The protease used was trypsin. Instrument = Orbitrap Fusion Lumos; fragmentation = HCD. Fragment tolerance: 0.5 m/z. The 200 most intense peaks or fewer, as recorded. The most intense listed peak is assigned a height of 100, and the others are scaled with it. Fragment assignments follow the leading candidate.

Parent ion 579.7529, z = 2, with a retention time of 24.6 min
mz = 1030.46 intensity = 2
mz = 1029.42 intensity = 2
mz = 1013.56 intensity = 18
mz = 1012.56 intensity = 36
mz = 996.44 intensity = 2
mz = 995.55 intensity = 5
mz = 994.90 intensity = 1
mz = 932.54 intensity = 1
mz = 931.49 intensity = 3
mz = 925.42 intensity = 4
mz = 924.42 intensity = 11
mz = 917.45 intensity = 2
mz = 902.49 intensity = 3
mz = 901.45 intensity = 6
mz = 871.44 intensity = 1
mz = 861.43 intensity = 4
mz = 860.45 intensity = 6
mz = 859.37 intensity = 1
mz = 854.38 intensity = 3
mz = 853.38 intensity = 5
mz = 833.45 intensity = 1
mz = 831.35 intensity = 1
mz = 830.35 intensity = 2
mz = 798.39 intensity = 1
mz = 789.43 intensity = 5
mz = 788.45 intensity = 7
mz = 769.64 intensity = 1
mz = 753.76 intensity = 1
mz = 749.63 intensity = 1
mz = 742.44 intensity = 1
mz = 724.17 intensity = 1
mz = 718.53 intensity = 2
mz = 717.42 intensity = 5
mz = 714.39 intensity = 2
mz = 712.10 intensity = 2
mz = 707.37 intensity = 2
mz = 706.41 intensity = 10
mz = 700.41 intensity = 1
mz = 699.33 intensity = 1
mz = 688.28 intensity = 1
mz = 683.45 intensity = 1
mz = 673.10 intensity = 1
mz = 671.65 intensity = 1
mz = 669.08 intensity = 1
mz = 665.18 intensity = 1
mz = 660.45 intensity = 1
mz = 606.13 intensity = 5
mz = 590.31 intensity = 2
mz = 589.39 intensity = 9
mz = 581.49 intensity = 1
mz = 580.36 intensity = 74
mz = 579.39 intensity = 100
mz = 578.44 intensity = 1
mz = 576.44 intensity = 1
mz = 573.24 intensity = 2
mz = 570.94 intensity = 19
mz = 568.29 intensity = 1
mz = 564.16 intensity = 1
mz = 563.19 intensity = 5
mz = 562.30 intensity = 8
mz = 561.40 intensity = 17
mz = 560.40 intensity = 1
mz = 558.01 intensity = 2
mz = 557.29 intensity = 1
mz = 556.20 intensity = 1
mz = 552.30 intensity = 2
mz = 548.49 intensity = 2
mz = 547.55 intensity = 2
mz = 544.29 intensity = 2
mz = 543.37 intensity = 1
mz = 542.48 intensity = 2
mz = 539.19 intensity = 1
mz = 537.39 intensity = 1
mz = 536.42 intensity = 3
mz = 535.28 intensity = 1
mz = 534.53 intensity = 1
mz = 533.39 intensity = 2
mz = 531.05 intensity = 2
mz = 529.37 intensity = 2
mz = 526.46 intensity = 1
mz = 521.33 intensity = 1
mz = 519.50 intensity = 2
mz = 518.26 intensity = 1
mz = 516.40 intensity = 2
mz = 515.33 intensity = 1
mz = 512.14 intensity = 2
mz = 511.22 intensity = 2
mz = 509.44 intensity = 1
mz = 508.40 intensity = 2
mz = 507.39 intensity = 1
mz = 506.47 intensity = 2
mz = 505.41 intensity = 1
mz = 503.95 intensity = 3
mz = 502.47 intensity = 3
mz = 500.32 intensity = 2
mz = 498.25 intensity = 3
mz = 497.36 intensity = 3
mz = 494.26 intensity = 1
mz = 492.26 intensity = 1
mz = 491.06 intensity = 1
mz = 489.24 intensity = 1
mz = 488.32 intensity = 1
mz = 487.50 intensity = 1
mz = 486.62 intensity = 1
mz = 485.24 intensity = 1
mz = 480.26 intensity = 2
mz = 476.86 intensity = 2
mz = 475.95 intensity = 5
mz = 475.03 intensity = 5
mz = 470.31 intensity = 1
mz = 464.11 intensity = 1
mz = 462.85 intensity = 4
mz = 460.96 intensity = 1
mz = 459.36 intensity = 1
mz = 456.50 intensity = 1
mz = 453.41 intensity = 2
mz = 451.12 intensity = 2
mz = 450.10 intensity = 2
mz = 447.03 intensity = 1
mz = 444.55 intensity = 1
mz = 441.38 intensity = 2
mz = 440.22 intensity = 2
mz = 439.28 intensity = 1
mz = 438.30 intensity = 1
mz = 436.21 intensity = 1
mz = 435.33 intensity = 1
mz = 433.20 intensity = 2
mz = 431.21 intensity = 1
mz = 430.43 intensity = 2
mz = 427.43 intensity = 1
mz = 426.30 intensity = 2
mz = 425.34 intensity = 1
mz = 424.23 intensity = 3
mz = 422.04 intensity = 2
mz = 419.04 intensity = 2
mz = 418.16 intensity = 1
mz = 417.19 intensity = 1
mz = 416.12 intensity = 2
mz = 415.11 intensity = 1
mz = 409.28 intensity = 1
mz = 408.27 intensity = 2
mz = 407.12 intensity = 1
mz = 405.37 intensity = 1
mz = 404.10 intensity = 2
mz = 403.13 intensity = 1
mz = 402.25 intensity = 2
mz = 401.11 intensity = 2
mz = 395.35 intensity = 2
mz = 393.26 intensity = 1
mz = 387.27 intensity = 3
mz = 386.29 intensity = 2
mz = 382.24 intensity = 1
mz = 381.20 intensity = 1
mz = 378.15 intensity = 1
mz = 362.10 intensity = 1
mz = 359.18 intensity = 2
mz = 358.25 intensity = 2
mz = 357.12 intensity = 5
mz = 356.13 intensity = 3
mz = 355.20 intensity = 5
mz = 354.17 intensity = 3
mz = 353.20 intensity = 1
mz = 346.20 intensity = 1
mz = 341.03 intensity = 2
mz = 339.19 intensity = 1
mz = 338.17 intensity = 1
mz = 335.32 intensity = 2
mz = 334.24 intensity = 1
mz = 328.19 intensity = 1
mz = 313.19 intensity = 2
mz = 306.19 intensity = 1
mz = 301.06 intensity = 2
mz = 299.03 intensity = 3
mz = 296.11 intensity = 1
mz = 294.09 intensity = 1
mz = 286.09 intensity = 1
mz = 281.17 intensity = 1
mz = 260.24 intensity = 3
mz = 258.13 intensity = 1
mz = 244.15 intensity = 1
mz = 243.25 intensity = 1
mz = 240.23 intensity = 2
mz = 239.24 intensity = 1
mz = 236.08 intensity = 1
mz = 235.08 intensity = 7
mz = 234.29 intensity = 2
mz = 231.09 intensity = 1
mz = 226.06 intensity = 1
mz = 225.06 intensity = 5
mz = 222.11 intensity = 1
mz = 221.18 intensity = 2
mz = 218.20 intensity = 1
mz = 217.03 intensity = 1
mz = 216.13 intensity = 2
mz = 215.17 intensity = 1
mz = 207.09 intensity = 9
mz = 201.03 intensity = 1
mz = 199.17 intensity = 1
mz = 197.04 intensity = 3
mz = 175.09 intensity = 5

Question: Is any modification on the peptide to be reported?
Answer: Yes, it carries oxidation on M4.

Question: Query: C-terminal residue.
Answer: Lysine, K.

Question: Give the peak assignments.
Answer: 207.09 is a2+, 235.08 is b2+, 260.24 is y2+, 306.19 is b3+, 462.85 is y8++, 498.25 is y9++, 570.94 is prec-H2O++, 706.41 is y6+, 707.37 is y6+ 13C, 853.38 is y7+, 854.38 is y7+ 13C, 924.42 is y8+, 925.42 is y8+ 13C, 995.55 is y9+, 996.44 is y9+ 13C, 1012.56 is b9+, 1013.56 is b9+ 13C

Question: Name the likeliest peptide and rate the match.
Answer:
* YAAM[+15.9949]SDDELK 99%

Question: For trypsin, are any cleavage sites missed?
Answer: No site was missed.